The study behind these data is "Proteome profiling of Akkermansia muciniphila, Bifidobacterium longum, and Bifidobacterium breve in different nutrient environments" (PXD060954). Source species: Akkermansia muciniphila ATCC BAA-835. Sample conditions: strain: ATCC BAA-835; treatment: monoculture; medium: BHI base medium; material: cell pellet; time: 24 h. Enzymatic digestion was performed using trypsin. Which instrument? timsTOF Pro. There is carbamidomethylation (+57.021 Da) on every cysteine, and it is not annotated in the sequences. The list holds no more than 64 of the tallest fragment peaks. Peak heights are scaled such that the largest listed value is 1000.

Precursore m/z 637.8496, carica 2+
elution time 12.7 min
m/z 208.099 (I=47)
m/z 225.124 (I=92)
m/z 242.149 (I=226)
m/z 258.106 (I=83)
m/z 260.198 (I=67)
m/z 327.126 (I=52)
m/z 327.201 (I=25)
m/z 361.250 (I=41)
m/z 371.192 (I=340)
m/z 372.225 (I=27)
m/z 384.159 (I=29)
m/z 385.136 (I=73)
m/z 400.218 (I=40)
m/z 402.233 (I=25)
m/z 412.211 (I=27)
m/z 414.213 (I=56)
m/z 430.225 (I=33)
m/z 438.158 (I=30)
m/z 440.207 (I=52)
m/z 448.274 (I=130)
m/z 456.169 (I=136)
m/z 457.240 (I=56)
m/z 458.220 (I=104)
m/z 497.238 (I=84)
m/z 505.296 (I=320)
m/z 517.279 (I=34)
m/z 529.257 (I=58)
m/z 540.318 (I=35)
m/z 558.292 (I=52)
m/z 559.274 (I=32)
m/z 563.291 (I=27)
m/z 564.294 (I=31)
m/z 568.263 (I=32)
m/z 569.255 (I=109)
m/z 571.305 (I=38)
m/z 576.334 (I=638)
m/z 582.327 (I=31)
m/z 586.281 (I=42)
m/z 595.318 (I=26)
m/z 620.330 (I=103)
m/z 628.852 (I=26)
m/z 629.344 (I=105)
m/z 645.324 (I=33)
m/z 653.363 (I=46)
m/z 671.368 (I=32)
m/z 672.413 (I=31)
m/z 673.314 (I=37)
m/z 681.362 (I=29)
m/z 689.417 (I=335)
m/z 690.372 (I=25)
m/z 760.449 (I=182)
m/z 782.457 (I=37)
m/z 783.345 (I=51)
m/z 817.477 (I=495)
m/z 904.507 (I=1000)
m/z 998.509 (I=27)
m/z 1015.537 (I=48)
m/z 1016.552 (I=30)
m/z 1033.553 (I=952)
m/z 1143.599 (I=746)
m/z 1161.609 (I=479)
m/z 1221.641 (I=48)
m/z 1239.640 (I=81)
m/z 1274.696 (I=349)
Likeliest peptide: LQESGALAGSTLK (0.99)
Modified residues: none; Formula: C54H95N15O20; Calculated mass: 1273.6878 Da; Precursor error: -2.5 ppm; Matched intensity: 80%; Source protein: N-acetylglucosamine-6-phosphate deacetylase (Amuc_0948, B2UQP5); Position in protein: 301-313; Protein's organism: Akkermansia muciniphila; Neutral mass: 1273.685 Da; Order not fixed by the main ion series: S10-T11, L12-K13
Marked peaks:
m/z 208.099 (I=47) <none>
m/z 225.124 (I=92) <b2-NH3>
m/z 242.149 (I=226) <b2>
m/z 258.106 (I=83) <int QE>
m/z 260.198 (I=67) <y2>
m/z 327.126 (I=52) <none>
m/z 327.201 (I=25) <none>
m/z 361.250 (I=41) <none>
m/z 371.192 (I=340) <b3>
m/z 372.225 (I=27) <none>
m/z 384.159 (I=29) <none>
m/z 385.136 (I=73) <none>
m/z 400.218 (I=40) <none>
m/z 402.233 (I=25) <none>
m/z 412.211 (I=27) <none>
m/z 414.213 (I=56) <none>
m/z 430.225 (I=33) <a4>
m/z 438.158 (I=30) <none>
m/z 440.207 (I=52) <none>
m/z 448.274 (I=130) <y4>
m/z 456.169 (I=136) <none>
m/z 457.240 (I=56) <none>
m/z 458.220 (I=104) <b4>
m/z 497.238 (I=84) <b5-H2O>
m/z 505.296 (I=320) <y5>
m/z 517.279 (I=34) <y11²⁺>
m/z 529.257 (I=58) <none>
m/z 540.318 (I=35) <none>
m/z 558.292 (I=52) <none>
m/z 559.274 (I=32) <none>
m/z 563.291 (I=27) <none>
m/z 564.294 (I=31) <none>
m/z 568.263 (I=32) <none>
m/z 569.255 (I=109) <b6-NH3>
m/z 571.305 (I=38) <none>
m/z 576.334 (I=638) <y6>
m/z 582.327 (I=31) <none>
m/z 586.281 (I=42) <b6>
m/z 595.318 (I=26) <none>
m/z 620.330 (I=103) <none>
m/z 628.852 (I=26) <p-H2O²⁺>
m/z 629.344 (I=105) <none>
m/z 645.324 (I=33) <none>
m/z 653.363 (I=46) <none>
m/z 671.368 (I=32) <none>
m/z 672.413 (I=31) <none>
m/z 673.314 (I=37) <none>
m/z 681.362 (I=29) <b7-H2O>
m/z 689.417 (I=335) <y7>
m/z 690.372 (I=25) <none>
m/z 760.449 (I=182) <y8>
m/z 782.457 (I=37) <none>
m/z 783.345 (I=51) <none>
m/z 817.477 (I=495) <y9>
m/z 904.507 (I=1000) <y10>
m/z 998.509 (I=27) <none>
m/z 1015.537 (I=48) <y11-H2O>
m/z 1016.552 (I=30) <none>
m/z 1033.553 (I=952) <y11>
m/z 1143.599 (I=746) <y12-H2O>
m/z 1161.609 (I=479) <y12>
m/z 1221.641 (I=48) <none>
m/z 1239.640 (I=81) <none>
m/z 1274.696 (I=349) <p>